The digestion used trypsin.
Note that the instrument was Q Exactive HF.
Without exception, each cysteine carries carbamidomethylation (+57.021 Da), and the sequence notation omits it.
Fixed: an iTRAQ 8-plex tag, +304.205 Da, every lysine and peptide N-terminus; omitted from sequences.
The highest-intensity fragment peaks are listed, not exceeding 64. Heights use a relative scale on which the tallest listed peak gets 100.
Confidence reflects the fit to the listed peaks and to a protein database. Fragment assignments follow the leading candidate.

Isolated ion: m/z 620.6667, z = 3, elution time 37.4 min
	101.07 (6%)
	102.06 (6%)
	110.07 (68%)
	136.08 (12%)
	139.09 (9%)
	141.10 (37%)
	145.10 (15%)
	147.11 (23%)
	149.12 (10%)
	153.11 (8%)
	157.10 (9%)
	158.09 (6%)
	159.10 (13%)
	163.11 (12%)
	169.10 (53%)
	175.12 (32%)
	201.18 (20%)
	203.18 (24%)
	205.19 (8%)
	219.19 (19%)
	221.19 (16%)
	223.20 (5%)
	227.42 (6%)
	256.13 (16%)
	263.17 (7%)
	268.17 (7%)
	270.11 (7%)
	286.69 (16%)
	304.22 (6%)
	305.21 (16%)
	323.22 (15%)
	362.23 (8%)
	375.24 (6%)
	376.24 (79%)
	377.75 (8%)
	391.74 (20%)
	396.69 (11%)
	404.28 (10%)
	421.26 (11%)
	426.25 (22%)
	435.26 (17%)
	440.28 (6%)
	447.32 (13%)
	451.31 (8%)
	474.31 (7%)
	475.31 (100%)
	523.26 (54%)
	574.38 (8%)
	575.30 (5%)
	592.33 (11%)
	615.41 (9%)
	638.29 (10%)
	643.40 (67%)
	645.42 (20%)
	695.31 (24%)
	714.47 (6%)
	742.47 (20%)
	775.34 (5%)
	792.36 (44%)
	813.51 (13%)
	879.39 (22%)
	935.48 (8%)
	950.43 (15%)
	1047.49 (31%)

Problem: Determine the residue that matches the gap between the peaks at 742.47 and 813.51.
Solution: The residue matching the gap of 71.04 is alanine (A), residue mass 71.04.

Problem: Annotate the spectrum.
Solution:
475.31 → b2
376.24 → b1
643.40 → b4
523.26 → y5
169.10 → int PA
792.36 → y8
141.10 → int PA-CO
175.12 → y1
1047.49 → y11
695.31 → y7
879.39 → y9
742.47 → b5
256.13 → int PAS
950.43 → y10
447.32 → a2
813.51 → b6
396.69 → y8++
638.29 → y6
615.41 → a4
268.17 → int VPA
270.11 → int PGD
158.09 → y1-NH3
775.34 → y8-NH3

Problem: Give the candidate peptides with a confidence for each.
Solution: AVPAVAPASPGDGGSFR (prob. 0.99)